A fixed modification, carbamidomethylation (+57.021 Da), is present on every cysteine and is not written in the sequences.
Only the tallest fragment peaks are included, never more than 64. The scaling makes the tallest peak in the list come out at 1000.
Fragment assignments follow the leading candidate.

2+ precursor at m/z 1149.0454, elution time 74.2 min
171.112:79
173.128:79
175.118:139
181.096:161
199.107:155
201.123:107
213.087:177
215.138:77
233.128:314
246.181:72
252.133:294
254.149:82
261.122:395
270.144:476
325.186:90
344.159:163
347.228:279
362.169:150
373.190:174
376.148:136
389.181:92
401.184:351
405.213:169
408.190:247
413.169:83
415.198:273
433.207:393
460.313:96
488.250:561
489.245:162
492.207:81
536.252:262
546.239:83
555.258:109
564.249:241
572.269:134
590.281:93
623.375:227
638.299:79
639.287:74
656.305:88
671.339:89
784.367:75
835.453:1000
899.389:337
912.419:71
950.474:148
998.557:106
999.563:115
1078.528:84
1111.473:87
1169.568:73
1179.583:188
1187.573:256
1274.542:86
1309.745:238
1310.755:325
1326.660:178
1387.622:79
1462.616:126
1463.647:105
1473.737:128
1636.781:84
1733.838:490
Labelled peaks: internal PT-CO 171.112, internal TV-CO 173.128, internal PT-H2O 181.096, internal PT 199.107, internal TV 201.123, internal DP 213.087, internal IT 215.138, a2 233.128, y2 246.181, internal PTA-H2O 252.133, b2 261.122, internal PTA 270.144, b3-H2O 344.159, y3 347.228, b3 362.169, internal PDY 376.148, internal PTAM 401.184, a4 405.213, internal PYF 408.190, b4-H2O 415.198, b4 433.207, y4 460.313, internal FTQD 492.207, a5 536.252, b5-H2O 546.239, internal PYFF 555.258, b5 564.249, internal PDYIT 590.281, y5 623.375, internal PYFFT 656.305, internal PYFFTQ 784.367, y7 835.453, y8 950.474, y9 1078.528, y10 1179.583, y11 1326.660, b12 1462.616, y12 1473.737, y13 1636.781, y14 1733.838
Best match: YPTAMPYFFTQDPDYITVK, probability 99%
PTMs: none
Formula: C110H153N21O31S
Precursor error: +0.0 ppm
Matched intensity: 70%

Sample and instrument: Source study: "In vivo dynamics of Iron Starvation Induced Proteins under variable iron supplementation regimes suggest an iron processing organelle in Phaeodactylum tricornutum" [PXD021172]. Sample organism: Phaeodactylum tricornutum. Experimental condition: material: cells. Proteins were digested with trypsin. MS/MS acquired on Q Exactive Plus.